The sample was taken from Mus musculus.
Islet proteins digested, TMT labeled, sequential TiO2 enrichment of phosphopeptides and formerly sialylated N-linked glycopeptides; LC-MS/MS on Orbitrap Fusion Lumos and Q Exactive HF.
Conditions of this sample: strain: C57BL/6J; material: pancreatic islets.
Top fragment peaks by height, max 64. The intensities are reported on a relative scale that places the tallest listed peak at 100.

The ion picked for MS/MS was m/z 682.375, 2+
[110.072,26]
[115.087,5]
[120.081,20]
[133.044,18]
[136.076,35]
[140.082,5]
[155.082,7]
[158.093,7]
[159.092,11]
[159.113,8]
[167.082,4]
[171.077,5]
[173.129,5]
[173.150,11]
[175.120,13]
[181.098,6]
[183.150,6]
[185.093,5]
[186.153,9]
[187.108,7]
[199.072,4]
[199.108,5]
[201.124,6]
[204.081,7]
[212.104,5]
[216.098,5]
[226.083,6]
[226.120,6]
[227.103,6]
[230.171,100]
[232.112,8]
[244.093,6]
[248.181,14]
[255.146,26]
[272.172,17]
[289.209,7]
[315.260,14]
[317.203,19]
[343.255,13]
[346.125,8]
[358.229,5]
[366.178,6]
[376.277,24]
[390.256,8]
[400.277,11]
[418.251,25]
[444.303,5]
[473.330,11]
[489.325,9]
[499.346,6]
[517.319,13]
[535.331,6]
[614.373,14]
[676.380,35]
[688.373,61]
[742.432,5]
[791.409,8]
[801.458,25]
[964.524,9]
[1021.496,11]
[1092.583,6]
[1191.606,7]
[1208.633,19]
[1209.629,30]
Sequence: [+229.1629]-LMVDLLC[+57.0215]DR
Posterior probability: 80%
Alternative assignments: [+229.1629]-QTEEYVLPR - 10%
Measured neutral mass: 1362.735 Da
Annotation for the first candidate: 133.044 C(cam) immonium; 158.093 y1-17; 175.120 y1; 230.171 intact tag; 315.260 a1; 343.255 b1; 688.373 b4; 801.458 b5; 1021.496 y8